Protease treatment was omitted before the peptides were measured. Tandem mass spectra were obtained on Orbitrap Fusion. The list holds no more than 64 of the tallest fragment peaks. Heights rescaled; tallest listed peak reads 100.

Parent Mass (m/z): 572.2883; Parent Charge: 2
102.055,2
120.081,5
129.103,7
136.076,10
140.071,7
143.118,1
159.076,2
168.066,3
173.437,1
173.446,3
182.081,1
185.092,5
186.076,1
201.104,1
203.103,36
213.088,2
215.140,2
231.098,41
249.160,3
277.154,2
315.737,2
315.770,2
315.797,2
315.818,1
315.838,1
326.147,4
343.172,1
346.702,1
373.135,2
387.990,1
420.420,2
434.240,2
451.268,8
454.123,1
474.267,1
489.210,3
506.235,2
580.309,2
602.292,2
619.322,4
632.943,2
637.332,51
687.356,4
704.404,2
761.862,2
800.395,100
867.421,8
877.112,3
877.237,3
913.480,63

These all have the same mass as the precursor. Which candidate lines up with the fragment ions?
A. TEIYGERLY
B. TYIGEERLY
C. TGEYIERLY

The answer is A. b and y ions that find a matching peak: 7 for A, 3 for B and 4 for C.

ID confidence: secure, 99%
Peak assignments: {"immonium E": 102.055, "immonium Y": 136.076, "y(1)": 182.081, "a(2)": 203.103, "b(2)-H2O": 213.088, "b(2)": 231.098, "y(2)-H2O": 277.154, "int. GER": 343.172, "y(3)-NH3": 434.240, "y(3)": 451.268, "int. YGER": 506.235, "y(4)": 580.309, "y(5)-H2O": 619.322, "y(5)": 637.332, "y(6)": 800.395, "y(7)": 913.480}